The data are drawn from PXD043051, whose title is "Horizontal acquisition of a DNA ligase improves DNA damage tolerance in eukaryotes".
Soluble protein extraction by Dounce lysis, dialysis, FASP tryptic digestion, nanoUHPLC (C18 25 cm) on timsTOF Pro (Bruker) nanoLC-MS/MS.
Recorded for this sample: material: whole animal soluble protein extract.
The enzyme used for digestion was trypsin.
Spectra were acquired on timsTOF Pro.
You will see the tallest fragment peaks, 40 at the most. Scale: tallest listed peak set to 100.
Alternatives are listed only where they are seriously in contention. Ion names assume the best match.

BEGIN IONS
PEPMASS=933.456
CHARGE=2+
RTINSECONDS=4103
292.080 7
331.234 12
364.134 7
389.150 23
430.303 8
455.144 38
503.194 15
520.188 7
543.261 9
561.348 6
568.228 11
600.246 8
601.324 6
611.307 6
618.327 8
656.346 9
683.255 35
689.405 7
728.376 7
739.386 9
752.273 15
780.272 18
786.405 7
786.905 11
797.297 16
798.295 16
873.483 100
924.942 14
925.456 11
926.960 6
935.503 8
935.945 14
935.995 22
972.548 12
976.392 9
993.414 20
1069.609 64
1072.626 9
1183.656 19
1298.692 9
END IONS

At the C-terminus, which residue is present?
The residue is lysine (K).

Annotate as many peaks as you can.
{"331.234": "y3", "430.303": "y4", "561.348": "y5", "689.405": "y6", "873.483": "y8", "972.548": "y9", "1069.609": "y10", "1183.656": "y11", "1298.692": "y12", "786.405": "y14²⁺", "455.144": "b3", "568.228": "b4", "683.255": "b5", "797.297": "b6", "993.414": "b8", "780.272": "b6-NH3", "976.392": "b8-NH3", "924.942": "p-NH3²⁺", "292.080": "int(MC(+57.02))", "389.150": "int(C(+57.02)LD)", "503.194": "int(C(+57.02)LDN)", "520.188": "int(MC(+57.02)LD)", "543.261": "int(PSQMV)", "656.346": "int(PSQMVL)", "786.905": "y14²⁺ isotope"}

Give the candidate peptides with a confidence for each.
{"YMC(+57.02)LDNPVPSQMVLAK": "high"}

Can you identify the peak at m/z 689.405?
For m/z 689.405, the assignment is y6: the last 6 residues (QMVLAK), charge 1+.

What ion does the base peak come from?
At m/z 873.483 the ion is y8, which denotes the last 8 residues (PSQMVLAK), charge 1+.